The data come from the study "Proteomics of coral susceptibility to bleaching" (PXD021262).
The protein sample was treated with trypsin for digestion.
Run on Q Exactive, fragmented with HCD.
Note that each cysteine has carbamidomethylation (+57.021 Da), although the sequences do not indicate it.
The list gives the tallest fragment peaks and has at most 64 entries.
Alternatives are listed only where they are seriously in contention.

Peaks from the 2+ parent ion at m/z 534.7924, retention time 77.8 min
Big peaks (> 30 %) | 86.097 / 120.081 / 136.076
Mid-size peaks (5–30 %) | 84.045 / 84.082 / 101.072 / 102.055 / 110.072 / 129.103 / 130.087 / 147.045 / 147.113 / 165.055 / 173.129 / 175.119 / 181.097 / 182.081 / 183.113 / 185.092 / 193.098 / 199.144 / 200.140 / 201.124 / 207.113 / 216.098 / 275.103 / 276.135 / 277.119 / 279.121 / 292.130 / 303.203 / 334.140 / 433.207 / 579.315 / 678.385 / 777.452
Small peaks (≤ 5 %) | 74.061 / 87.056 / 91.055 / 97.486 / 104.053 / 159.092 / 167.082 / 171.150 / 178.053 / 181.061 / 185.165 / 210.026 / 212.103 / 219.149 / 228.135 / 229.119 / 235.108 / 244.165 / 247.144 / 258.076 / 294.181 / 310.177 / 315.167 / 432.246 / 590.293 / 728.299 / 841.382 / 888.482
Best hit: YQVVFEGVK
Assignment confidence: firm
Modifications: none
Calculated mass: 1067.5651 Da
Precursor error: +4.8 ppm
Bonds covered: 6 of 8
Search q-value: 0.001
Measured neutral mass: 1067.570 Da
Residues the ladder does not order: Y1-Q2, G7-V8
Assignments: 147.113 y1, 303.203 y3, 432.246 y4, 579.315 y5, 678.385 y6, 777.452 y7, 292.130 b2, 129.103 y1-H2O, 130.087 y1-NH3, 888.482 y8-NH3, 275.103 b2-NH3, 334.140 internal-FEG, 433.207 internal-VFEG, 84.045 E-H2O immonium, 84.082 K-NH3 immonium, 101.072 Q immonium, 102.055 E immonium, 120.081 F immonium, 136.076 Y immonium